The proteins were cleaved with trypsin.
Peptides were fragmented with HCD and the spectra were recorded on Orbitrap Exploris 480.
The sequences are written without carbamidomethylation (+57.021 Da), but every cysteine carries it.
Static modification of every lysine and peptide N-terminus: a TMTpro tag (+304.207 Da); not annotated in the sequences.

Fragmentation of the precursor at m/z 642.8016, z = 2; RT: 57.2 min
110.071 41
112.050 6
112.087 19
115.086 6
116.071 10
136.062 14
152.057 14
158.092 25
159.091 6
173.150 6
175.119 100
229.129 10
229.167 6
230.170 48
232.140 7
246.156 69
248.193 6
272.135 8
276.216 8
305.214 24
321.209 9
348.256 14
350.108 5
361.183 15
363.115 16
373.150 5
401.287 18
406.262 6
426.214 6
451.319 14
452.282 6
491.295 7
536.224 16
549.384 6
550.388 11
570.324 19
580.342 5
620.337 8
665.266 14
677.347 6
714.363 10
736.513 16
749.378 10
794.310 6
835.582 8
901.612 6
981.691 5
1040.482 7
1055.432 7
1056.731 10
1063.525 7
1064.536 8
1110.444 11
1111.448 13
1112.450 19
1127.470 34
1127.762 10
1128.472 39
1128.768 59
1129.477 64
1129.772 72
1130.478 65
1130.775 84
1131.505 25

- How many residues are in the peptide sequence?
  7 residues long.

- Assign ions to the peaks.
  175.12  y1 +R
536.22  y4 +CSN
665.27  y5 +E
794.31  y6 +E
491.30  b1 +W
620.34  b2 +E
749.38  b3 +E
158.09  y1-NH3
272.14  y2-NH3
112.09  immonium R-NH3
159.09  immonium W
305.21  cleaved tag

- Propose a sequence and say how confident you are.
  WEECSNR
Confidence: 98%

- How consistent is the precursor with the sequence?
  Calculated m/z: 642.8017; error: -0.2 ppm.